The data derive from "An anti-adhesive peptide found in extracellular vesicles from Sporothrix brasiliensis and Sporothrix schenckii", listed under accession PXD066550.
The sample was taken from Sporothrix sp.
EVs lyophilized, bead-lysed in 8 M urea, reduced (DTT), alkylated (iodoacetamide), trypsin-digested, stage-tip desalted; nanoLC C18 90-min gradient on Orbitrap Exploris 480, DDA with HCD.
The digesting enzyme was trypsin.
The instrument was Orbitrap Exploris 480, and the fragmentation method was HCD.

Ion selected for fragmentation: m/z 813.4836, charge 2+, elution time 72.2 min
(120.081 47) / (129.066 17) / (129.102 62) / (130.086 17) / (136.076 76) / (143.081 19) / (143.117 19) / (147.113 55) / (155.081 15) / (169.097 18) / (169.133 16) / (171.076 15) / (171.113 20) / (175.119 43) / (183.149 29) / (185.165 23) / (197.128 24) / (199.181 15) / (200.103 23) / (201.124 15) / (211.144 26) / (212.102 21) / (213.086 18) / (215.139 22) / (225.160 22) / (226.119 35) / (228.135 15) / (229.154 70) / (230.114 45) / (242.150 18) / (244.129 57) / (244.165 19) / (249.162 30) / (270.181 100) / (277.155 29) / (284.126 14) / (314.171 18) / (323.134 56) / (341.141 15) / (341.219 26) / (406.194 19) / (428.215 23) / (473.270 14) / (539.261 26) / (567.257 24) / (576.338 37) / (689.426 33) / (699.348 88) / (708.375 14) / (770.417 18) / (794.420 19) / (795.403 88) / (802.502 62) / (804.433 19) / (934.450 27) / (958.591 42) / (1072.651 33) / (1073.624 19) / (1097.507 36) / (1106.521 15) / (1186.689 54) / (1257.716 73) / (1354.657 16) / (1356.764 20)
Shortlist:
1) VGIVANNGVLLSTAAVK, almost certain
Theoretical neutral mass: 1624.9512 Da; Mass error: +0.9 ppm; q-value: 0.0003; Neutral mass: 1624.953 Da
Fragment assignments:
147.113 → y1 +K
576.338 → y6
689.426 → y7 +L
802.502 → y8 +L
958.591 → y10 +GV
1072.651 → y11 +N
1186.689 → y12 +N
1257.716 → y13 +A
1356.764 → y14 +V
270.181 → b3 +VGI
130.086 → y1-NH3
229.154 → y2-NH3
708.375 → b8-NH3
129.102 → a2
226.119 → TAA-H2O internal
242.150 → AAV internal
244.129 → TAA internal
341.219 → GIVA internal